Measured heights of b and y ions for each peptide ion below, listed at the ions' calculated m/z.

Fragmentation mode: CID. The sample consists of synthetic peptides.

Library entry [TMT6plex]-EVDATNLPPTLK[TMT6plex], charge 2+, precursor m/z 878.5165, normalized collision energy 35
359.213|7 "b1"
376.276|9 "y1"
458.281|5 "b2"
489.360|4 "y2"
573.308|37 "b3"
590.407|4 "y3"
644.345|7 "b4"
687.460|10 "y4"
745.393|8 "b5"
784.513|100 "y5"
859.436|27 "b6"
897.597|9 "y6"
972.520|64 "b7"
1011.640|7 "y7"
1069.573|2 "b8"
1112.688|6 "y8"
1166.625|1 "b9"
1183.725|20 "y9"
1267.673|1 "b10"
1298.752|5 "y10"
1380.757|3 "b11"
1397.820|2 "y11"

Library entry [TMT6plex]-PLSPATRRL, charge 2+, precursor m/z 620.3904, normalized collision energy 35
288.203|2 "y2"
440.307|4 "b2"
476.793|4 "b7^2+"
527.339|7 "b3"
545.352|5 "y4"
554.843|100 "b8^2+"
695.429|1 "b5"
713.442|4 "y6"
796.477|1 "b6"
800.474|2 "y7"
952.578|6 "b7"

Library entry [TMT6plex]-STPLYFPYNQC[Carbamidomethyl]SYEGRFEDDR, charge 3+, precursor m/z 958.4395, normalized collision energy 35
290.146|16 "y2"
317.202|5 "b1"
405.173|5 "y3"
418.250|7 "b2"
419.196|5 "y6^2+"
447.707|23 "y7^2+"
512.228|5 "y8^2+"
534.215|11 "y4"
628.387|11 "b4"
681.284|9 "y5"
781.320|7 "y12^2+"
791.450|20 "b5"
837.385|11 "y6"
838.342|7 "y13^2+"
894.406|48 "y7"
919.874|2 "y14^2+"
938.518|41 "b6"
968.400|5 "y15^2+"
1041.934|11 "y16^2+"
1097.017|7 "b16^2+"
1123.466|9 "y17^2+"
1170.552|5 "b17^2+"
1186.512|5 "y9"
1198.635|7 "b8"
1228.534|48 "y19^2+"
1235.073|16 "b18^2+"
1279.058|5 "y20^2+"
1292.586|98 "b19^2+"
1312.677|5 "b9"
1350.100|100 "b20^2+"
1440.736|9 "b10"
1600.767|2 "b11"
1979.905|5 "b14"

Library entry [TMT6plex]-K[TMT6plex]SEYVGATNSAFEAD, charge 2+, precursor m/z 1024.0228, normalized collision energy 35
587.428|4 "b1"
597.350|4 "b7^2+"
639.262|2 "y6"
647.874|6 "b8^2+"
674.460|1 "b2"
704.895|21 "b9^2+"
748.411|20 "b10^2+"
753.305|2 "y7"
783.930|42 "b11^2+"
803.503|8 "b3"
854.353|2 "y8"
857.464|46 "b12^2+"
921.986|100 "b13^2+"
957.504|71 "b14^2+"
966.566|19 "b4"
982.411|5 "y10"
1065.635|19 "b5"
1081.480|1 "y11"
1122.656|4 "b6"
1193.693|12 "b7"
1244.543|2 "y12"
1294.741|8 "b8"
1408.784|4 "b9"
1495.816|2 "b10"
1566.853|5 "b11"
1713.921|1 "b12"

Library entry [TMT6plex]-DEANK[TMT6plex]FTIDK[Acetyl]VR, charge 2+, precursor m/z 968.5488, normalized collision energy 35
345.197|5 "b1"
444.293|41 "y3"
474.240|6 "b2"
545.277|3 "b3"
559.320|4 "y4"
582.327|2 "b6^2+"
632.851|3 "b7^2+"
639.393|3 "y8^2+"
659.320|3 "b4"
672.404|4 "y5"
689.393|3 "b8^2+"
696.414|4 "y9^2+"
731.933|12 "y10^2+"
746.906|17 "b9^2+"
773.452|8 "y6"
796.454|100 "y11^2+"
831.959|17 "b10^2+"
881.493|15 "b11^2+"
920.520|12 "y7"
1016.578|8 "b5"
1163.646|6 "b6"
1264.694|4 "b7"
1277.778|4 "y8"
1377.778|4 "b8"
1391.821|3 "y9"
1462.858|6 "y10"
1492.805|41 "b9"
1591.901|4 "y11"
1662.910|3 "b10"
1761.979|8 "b11"

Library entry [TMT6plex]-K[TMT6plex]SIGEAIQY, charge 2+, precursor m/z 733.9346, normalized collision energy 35
310.140|3 "y2"
422.786|2 "b4^2+"
487.308|28 "b5^2+"
522.826|55 "b6^2+"
579.368|50 "b7^2+"
587.428|14 "b1"
643.398|100 "b8^2+"
674.460|2 "b2"
787.544|5 "b3"
844.566|1 "b4"
973.608|6 "b5"
1044.645|12 "b6"
1157.729|25 "b7"

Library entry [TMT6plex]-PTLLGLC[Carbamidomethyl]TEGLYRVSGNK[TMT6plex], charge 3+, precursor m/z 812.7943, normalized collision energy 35
367.224|2 "y5^2+"
376.276|19 "y1"
428.271|13 "b2"
445.274|2 "y6^2+"
490.319|9 "y2"
526.806|2 "y7^2+"
541.355|28 "b3"
547.340|13 "y3"
583.348|4 "y8^2+"
611.859|100 "y9^2+"
634.372|30 "y4"
654.439|34 "b4"
676.380|8 "y10^2+"
711.460|25 "b5"
726.904|8 "y11^2+"
733.441|30 "y5"
824.544|17 "b6"
852.471|19 "b13^2+"
863.461|17 "y13^2+"
889.542|6 "y6"
891.972|91 "y14^2+"
902.005|13 "b14^2+"
945.521|6 "b15^2+"
948.514|62 "y15^2+"
974.032|8 "b16^2+"
984.575|8 "b7"
1005.056|19 "y16^2+"
1031.054|13 "b17^2+"
1052.605|6 "y7"
1055.580|25 "y17^2+"
1085.623|9 "b8"
1165.689|2 "y8"
1214.665|28 "b9"
1222.711|6 "y9"
1271.687|6 "b10"
1384.771|4 "b11"
1612.831|4 "y12"
1782.937|2 "y14"